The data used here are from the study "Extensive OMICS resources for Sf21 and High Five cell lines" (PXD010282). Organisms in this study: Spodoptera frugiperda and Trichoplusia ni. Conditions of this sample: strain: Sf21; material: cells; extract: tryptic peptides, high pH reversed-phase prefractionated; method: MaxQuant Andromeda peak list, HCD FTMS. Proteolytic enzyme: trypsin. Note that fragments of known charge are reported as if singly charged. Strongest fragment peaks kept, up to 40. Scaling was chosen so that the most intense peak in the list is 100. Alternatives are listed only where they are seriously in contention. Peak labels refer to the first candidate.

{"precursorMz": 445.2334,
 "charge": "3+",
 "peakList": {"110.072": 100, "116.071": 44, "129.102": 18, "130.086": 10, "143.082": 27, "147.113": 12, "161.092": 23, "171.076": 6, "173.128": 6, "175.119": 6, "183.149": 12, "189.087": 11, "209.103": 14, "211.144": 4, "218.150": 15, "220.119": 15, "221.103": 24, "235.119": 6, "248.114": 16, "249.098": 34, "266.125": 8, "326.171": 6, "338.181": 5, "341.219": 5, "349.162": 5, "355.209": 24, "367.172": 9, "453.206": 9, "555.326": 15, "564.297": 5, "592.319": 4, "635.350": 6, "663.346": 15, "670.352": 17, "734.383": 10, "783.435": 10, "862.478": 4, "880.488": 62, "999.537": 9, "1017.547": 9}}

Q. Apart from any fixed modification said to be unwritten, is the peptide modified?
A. Modifications to report: none.

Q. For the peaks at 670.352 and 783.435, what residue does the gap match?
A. Spacing 113.083 -> leucine or isoleucine (L/I), residue mass 113.084.

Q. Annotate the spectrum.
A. 147.11 (y1 +K), 218.15 (y2 +A), 355.21 (y3 +H), 555.33 (y5 +SL), 670.35 (y6 +D), 783.44 (y7 +L), 880.49 (y8 +P), 1017.55 (y9 +H), 189.09 (b2 +ST), 129.10 (y1-H2O), 130.09 (y1-NH3), 338.18 (y3-NH3), 862.48 (y8-H2O), 999.54 (y9-H2O), 564.30 (y10-H2O^2), 171.08 (b2-H2O), 161.09 (a2), 183.15 (internal-PL-CO), 209.10 (internal-HA), 211.14 (internal-PL), 235.12 (internal-HP), 266.13 (internal-QH), 326.17 (internal-PLD), 349.16 (internal-TQH-H2O), 367.17 (internal-TQH), 453.21 (internal-DSLH), 663.35 (internal-PLDSLH), 110.07 (imm H)

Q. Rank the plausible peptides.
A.
1. STQHPLDSLHAK: 99%